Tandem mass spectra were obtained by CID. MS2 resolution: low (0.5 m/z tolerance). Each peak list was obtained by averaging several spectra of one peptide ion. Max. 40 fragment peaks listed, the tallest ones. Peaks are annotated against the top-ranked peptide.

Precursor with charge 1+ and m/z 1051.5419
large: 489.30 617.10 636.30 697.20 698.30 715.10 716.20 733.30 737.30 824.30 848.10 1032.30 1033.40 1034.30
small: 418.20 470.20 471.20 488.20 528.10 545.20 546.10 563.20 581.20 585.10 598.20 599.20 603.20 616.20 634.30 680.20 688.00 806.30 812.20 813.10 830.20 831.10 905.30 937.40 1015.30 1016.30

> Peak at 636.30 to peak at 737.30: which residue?
The spacing of 101.00 matches threonine (T), whose residue mass is 101.05.

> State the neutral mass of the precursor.
Multiplying (m/z − 1.00728) by 1 gives a neutral mass of 1050.535 Da.

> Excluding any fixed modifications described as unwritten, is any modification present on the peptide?
No.

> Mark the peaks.
418.20 [y(4)], 545.20 [b(5)-H2O], 546.10 [b(5)-H2O M+1], 563.20 [b(5)], 616.20 [b(6)-H2O], 634.30 [b(6)], 636.30 [y(6)], 733.30 [b(7)], 737.30 [y(7)], 824.30 [y(8)], 937.40 [y(9)], 1033.40 [precursor-H2O]

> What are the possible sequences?
  NLSTFAVDGK [0.99]

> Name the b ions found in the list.
b5, b6 and b7.